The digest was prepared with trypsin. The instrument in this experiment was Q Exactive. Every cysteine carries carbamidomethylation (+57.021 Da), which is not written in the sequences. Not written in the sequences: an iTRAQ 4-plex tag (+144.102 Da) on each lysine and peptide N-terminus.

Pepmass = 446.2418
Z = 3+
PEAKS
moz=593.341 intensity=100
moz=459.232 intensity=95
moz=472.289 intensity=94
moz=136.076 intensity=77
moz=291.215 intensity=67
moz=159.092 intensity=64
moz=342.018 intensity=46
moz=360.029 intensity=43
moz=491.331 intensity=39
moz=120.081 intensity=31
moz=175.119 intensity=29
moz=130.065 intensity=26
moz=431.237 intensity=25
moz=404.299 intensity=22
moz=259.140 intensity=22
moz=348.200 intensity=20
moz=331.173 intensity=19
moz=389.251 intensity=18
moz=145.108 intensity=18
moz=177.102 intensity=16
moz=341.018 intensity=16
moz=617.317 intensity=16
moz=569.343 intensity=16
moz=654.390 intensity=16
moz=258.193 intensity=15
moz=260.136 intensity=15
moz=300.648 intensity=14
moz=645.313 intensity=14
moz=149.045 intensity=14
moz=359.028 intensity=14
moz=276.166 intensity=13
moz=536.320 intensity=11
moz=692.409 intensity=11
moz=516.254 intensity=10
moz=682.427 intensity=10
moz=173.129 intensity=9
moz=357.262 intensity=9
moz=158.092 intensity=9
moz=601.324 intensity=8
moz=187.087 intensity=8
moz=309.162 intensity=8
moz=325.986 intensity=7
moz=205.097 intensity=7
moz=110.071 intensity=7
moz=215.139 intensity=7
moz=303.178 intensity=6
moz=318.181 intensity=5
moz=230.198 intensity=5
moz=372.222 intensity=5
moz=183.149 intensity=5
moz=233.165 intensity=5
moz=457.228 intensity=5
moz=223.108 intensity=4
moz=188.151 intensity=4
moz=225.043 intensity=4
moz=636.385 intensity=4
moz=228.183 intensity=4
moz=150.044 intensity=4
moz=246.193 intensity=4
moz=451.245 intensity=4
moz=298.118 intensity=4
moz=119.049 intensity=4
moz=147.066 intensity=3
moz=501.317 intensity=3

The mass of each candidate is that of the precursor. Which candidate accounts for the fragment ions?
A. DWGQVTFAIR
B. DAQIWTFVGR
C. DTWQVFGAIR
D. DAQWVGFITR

It's D: DAQWVGFITR. b and y ions matched to peaks: 2 for A, 4 for B, 2 for C and 10 for D.

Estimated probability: 99%
Identified fragments:
| m/z | ion |
|---|---|
| 120.081 | F immonium |
| 145.108 | cleaved tag |
| 158.092 | y1-17 |
| 159.092 | W immonium |
| 175.119 | y1 |
| 259.140 | y2-17 |
| 260.136 | b1 |
| 276.166 | y2 |
| 303.178 | a2 |
| 318.181 | GFI internal |
| 331.173 | b2 |
| 372.222 | y3-17 |
| 389.251 | y3 |
| 431.237 | a3 |
| 459.232 | b3 |
| 536.320 | y4 |
| 593.341 | y5 |
| 617.317 | a4 |
| 645.313 | b4 |
| 692.409 | y6 |